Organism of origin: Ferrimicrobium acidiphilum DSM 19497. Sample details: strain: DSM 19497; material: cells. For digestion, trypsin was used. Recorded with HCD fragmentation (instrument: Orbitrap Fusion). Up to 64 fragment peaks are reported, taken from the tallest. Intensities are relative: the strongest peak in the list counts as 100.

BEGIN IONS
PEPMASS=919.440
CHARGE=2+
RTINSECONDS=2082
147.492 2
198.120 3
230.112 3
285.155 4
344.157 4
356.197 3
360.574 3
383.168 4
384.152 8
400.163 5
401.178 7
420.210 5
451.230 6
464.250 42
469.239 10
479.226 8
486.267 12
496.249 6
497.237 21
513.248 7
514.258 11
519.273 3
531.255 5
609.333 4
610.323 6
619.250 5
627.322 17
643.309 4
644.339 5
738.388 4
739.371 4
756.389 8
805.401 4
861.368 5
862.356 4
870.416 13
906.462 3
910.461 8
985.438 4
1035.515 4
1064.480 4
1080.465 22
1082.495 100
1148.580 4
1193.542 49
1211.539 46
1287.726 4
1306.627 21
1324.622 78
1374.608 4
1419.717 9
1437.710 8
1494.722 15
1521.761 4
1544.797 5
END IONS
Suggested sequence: SAANGIIEPN[+0.9840]GWYPGYK
ID confidence: 99%
Close rivals: none
PTMs: deamidation on N10 | Chemical formula: C85H120N20O26 | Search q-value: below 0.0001 | Protein's organism: Ferrimicrobium acidiphilum | Order not shown by the fragments: S1-A3, G11-W12, P14-K17
Fragment ions: 230.112 is b3, 285.155 is int. NGI, 344.157 is b4, 383.168 is b5-H2O, 384.152 is b5-NH3, 401.178 is b5, 464.250 is y4, 486.267 is a6, 496.249 is b6-H2O, 497.237 is b6-NH3, 514.258 is b6, 609.333 is b7-H2O, 610.323 is b7-NH3, 619.250 is int. PN[+0.9840]GWY, 627.322 is y5, 738.388 is b8-H2O, 739.371 is b8-NH3, 756.389 is b8, 870.416 is y7, 985.438 is y8, 1082.495 is y9, 1193.542 is b12-H2O, 1211.539 is y10, 1306.627 is y11-H2O, 1324.622 is y11, 1437.710 is y12, 1494.722 is y13